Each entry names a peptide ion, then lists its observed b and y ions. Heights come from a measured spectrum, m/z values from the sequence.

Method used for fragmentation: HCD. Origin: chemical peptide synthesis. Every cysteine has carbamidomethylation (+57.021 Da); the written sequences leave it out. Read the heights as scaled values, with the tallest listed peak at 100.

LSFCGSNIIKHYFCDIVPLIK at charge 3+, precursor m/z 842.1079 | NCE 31
	m/z 1645.913; i 2; id y(13)+
	m/z 1532.829; i 7; id y(12)+
	m/z 1404.734; i 13; id y(11)+
	m/z 1267.676; i 11; id y(10)+
	m/z 1206.116; i 7; id y(20)++
	m/z 1162.600; i 8; id y(19)++
	m/z 1133.063; i 3; id b(19)++
	m/z 1104.612; i 12; id y(9)+
	m/z 1089.066; i 19; id y(18)++
	m/z 1076.521; i 2; id b(18)++
	m/z 1027.995; i 7; id b(17)++
	m/z 1009.051; i 26; id y(17)++
	m/z 992.487; i 2; id b(9)+
	m/z 980.540; i 6; id y(16)++
	m/z 978.461; i 8; id b(16)++
	m/z 957.544; i 11; id y(8)+
	m/z 937.024; i 6; id y(15)++
	m/z 921.919; i 18; id b(15)++
	m/z 880.002; i 3; id y(14)++
	m/z 879.403; i 7; id b(8)+
	m/z 864.405; i 5; id b(14)++
	m/z 823.460; i 8; id y(13)++
	m/z 797.513; i 7; id y(7)+
	m/z 766.918; i 9; id y(12)++
	m/z 766.319; i 2; id b(7)+
	m/z 710.856; i 4; id b(12)++
	m/z 702.871; i 12; id y(11)++
	m/z 682.486; i 9; id y(6)+
	m/z 569.402; i 9; id y(5)+
	m/z 508.222; i 3; id b(4)+
	m/z 470.334; i 100; id y(4)+
	m/z 373.281; i 4; id y(3)+
	m/z 348.192; i 2; id b(3)+
	m/z 260.197; i 23; id y(2)+
	m/z 201.123; i 22; id b(2)+
	m/z 147.113; i 19; id y(1)+

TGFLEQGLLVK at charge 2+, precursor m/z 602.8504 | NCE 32
	m/z 1103.646; i 9; id y(10)+
	m/z 1046.625; i 14; id y(9)+
	m/z 899.556; i 80; id y(8)+
	m/z 846.436; i 2; id b(8)+
	m/z 786.472; i 100; id y(7)+
	m/z 733.352; i 2; id b(7)+
	m/z 657.429; i 41; id y(6)+
	m/z 548.271; i 3; id b(5)+
	m/z 529.371; i 33; id y(5)+
	m/z 523.816; i 5; id y(9)++
	m/z 472.349; i 5; id y(4)+
	m/z 450.282; i 3; id y(8)++
	m/z 419.229; i 6; id b(4)+
	m/z 359.265; i 22; id y(3)+
	m/z 306.145; i 76; id b(3)+
	m/z 246.181; i 17; id y(2)+
	m/z 159.076; i 27; id b(2)+
	m/z 147.113; i 23; id y(1)+

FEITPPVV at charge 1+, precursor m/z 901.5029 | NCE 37
	m/z 411.260; i 100; id y(4)+
	m/z 390.202; i 1; id b(3)+
	m/z 314.207; i 44; id y(3)+
	m/z 277.118; i 24; id b(2)+
	m/z 217.155; i 6; id y(2)+

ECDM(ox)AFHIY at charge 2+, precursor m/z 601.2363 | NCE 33
	m/z 1072.423; i 3; id y(8)+
	m/z 912.392; i 57; id y(7)+
	m/z 907.307; i 13; id b(7)+
	m/z 797.365; i 28; id y(6)+
	m/z 770.248; i 8; id b(6)+
	m/z 650.330; i 62; id y(5)+
	m/z 623.180; i 5; id b(5)+
	m/z 579.293; i 47; id y(4)+
	m/z 536.715; i 8; id y(8)++
	m/z 456.700; i 3; id y(7)++
	m/z 454.157; i 7; id b(7)++
	m/z 432.224; i 100; id y(3)+
	m/z 405.107; i 5; id b(3)+
	m/z 295.165; i 47; id y(2)+
	m/z 290.081; i 18; id b(2)+
	m/z 182.081; i 60; id y(1)+

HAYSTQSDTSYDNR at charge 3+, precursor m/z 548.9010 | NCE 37
	m/z 957.391; i 27; id y(8)+
	m/z 890.364; i 6; id b(8)+
	m/z 870.359; i 13; id y(7)+
	m/z 755.332; i 41; id y(6)+
	m/z 688.305; i 8; id b(6)+
	m/z 654.284; i 49; id y(5)+
	m/z 567.252; i 36; id y(4)+
	m/z 560.246; i 16; id b(5)+
	m/z 459.199; i 15; id b(4)+
	m/z 404.189; i 31; id y(3)+
	m/z 372.167; i 24; id b(3)+
	m/z 289.162; i 100; id y(2)+
	m/z 209.103; i 69; id b(2)+
	m/z 175.119; i 19; id y(1)+

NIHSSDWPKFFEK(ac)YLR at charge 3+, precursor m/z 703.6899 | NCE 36
	m/z 1455.778; i 10; id y(10)+
	m/z 1269.699; i 57; id y(9)+
	m/z 1172.646; i 29; id y(8)+
	m/z 1044.551; i 100; id y(7)+
	m/z 941.468; i 10; id y(14)++
	m/z 897.483; i 64; id y(6)+
	m/z 872.938; i 10; id y(13)++
	m/z 840.363; i 10; id b(7)+
	m/z 829.422; i 4; id y(12)++
	m/z 750.414; i 28; id y(5)+
	m/z 728.393; i 4; id y(10)++
	m/z 654.284; i 21; id b(6)+
	m/z 635.353; i 22; id y(9)++
	m/z 621.372; i 23; id y(4)+
	m/z 586.827; i 5; id y(8)++
	m/z 452.225; i 5; id b(4)+
	m/z 451.266; i 11; id y(3)+
	m/z 365.193; i 13; id b(3)+
	m/z 228.134; i 5; id b(2)+
	m/z 175.119; i 26; id y(1)+

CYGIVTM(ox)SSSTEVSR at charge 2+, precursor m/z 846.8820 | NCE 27
	m/z 1369.663; i 22; id y(13)+
	m/z 1312.641; i 8; id y(12)+
	m/z 1199.557; i 98; id y(11)+
	m/z 1100.489; i 100; id y(10)+
	m/z 999.441; i 23; id y(9)+
	m/z 928.390; i 3; id b(8)+
	m/z 852.406; i 40; id y(8)+
	m/z 841.358; i 3; id b(7)+
	m/z 765.374; i 21; id y(7)+
	m/z 694.323; i 6; id b(6)+
	m/z 685.335; i 3; id y(13)++
	m/z 678.342; i 10; id y(6)+
	m/z 600.282; i 2; id y(11)++
	m/z 593.275; i 25; id b(5)+
	m/z 591.310; i 4; id y(5)+
	m/z 550.748; i 3; id y(10)++
	m/z 494.207; i 50; id b(4)+
	m/z 490.262; i 7; id y(4)+
	m/z 381.123; i 88; id b(3)+
	m/z 361.219; i 8; id y(3)+
	m/z 324.101; i 25; id b(2)+
	m/z 262.151; i 14; id y(2)+
	m/z 175.119; i 14; id y(1)+

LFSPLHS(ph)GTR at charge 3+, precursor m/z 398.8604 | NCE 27
	m/z 847.382; i 11; id y(7)+
	m/z 750.329; i 7; id y(6)+
	m/z 637.245; i 15; id y(5)+
	m/z 541.245; i 20; id y(9)++
	m/z 500.186; i 16; id y(4)+
	m/z 467.711; i 83; id y(8)++
	m/z 424.195; i 100; id y(7)++
	m/z 375.668; i 11; id y(6)++
	m/z 348.192; i 4; id b(3)+
	m/z 333.188; i 17; id y(3)+
	m/z 319.126; i 25; id y(5)++
	m/z 261.160; i 35; id b(2)+
	m/z 175.119; i 24; id y(1)+

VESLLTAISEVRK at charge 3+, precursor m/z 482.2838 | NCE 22
	m/z 903.526; i 2; id y(8)+
	m/z 802.478; i 1; id y(7)+
	m/z 731.441; i 2; id y(6)+
	m/z 673.388; i 30; id y(12)++
	m/z 618.357; i 5; id y(5)+
	m/z 608.867; i 100; id y(11)++
	m/z 565.351; i 4; id y(10)++
	m/z 508.809; i 7; id y(9)++
	m/z 452.267; i 3; id y(8)++
	m/z 316.150; i 1; id b(3)+
	m/z 229.118; i 21; id b(2)+

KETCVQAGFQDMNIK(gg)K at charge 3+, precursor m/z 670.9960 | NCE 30
	m/z 1265.631; i 9; id y(10)+
	m/z 1264.563; i 9; id b(11)+
	m/z 1194.594; i 25; id y(9)+
	m/z 1021.477; i 41; id b(9)+
	m/z 990.504; i 30; id y(7)+
	m/z 874.409; i 82; id b(8)+
	m/z 862.445; i 100; id y(6)+
	m/z 817.387; i 33; id b(7)+
	m/z 747.418; i 44; id y(5)+
	m/z 746.350; i 47; id b(6)+
	m/z 633.319; i 14; id y(10)++
	m/z 618.292; i 36; id b(5)+
	m/z 616.378; i 38; id y(4)+
	m/z 569.290; i 18; id y(8)++
	m/z 519.223; i 23; id b(4)+
	m/z 502.335; i 18; id y(3)+
	m/z 437.708; i 16; id b(8)++
	m/z 409.197; i 17; id b(7)++
	m/z 389.251; i 55; id y(2)+
	m/z 373.679; i 12; id b(6)++
	m/z 359.193; i 8; id b(3)+
	m/z 258.145; i 7; id b(2)+
	m/z 147.113; i 28; id y(1)+

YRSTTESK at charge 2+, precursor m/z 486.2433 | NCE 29
	m/z 825.374; i 24; id b(7)+
	m/z 738.342; i 100; id b(6)+
	m/z 652.315; i 6; id y(6)+
	m/z 609.299; i 7; id b(5)+
	m/z 464.235; i 5; id y(4)+
	m/z 320.172; i 4; id b(2)+
	m/z 234.145; i 78; id y(2)+
	m/z 147.113; i 44; id y(1)+

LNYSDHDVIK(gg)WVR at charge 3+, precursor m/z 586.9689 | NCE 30
	m/z 1029.584; i 15; id y(7)+
	m/z 944.411; i 9; id b(8)+
	m/z 914.557; i 12; id y(6)+
	m/z 823.408; i 82; id y(12)++
	m/z 815.489; i 12; id y(5)+
	m/z 766.386; i 100; id y(11)++
	m/z 702.405; i 31; id y(4)+
	m/z 684.855; i 30; id y(10)++
	m/z 641.339; i 9; id y(9)++
	m/z 583.825; i 23; id y(8)++
	m/z 460.267; i 29; id y(3)+
	m/z 408.248; i 3; id y(5)++
	m/z 351.706; i 4; id y(4)++
	m/z 274.187; i 10; id y(2)+
	m/z 228.134; i 27; id b(2)+
	m/z 175.119; i 26; id y(1)+

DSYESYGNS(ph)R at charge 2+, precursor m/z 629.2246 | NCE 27
	m/z 1055.383; i 16; id y(8)+
	m/z 892.320; i 42; id y(7)+
	m/z 763.277; i 100; id y(6)+
	m/z 745.268; i 5; id b(6)+
	m/z 676.245; i 39; id y(5)+
	m/z 582.204; i 7; id b(5)+
	m/z 571.711; i 3; id y(9)++
	m/z 528.195; i 11; id y(8)++
	m/z 513.182; i 44; id y(4)+
	m/z 495.172; i 15; id b(4)+
	m/z 456.160; i 3; id y(3)+
	m/z 366.130; i 15; id b(3)+
	m/z 203.066; i 15; id b(2)+
	m/z 175.119; i 7; id y(1)+

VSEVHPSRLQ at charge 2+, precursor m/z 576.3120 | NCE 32
	m/z 1052.548; i 6; id y(9)+
	m/z 965.516; i 5; id y(8)+
	m/z 836.474; i 6; id y(7)+
	m/z 737.405; i 35; id y(6)+
	m/z 600.346; i 100; id y(5)+
	m/z 552.278; i 10; id b(5)+
	m/z 526.778; i 14; id y(9)++
	m/z 503.294; i 4; id y(4)+
	m/z 418.741; i 4; id y(7)++
	m/z 415.219; i 6; id b(4)+
	m/z 369.206; i 21; id y(6)++
	m/z 316.150; i 12; id b(3)+
	m/z 187.108; i 4; id b(2)+
	m/z 147.076; i 27; id y(1)+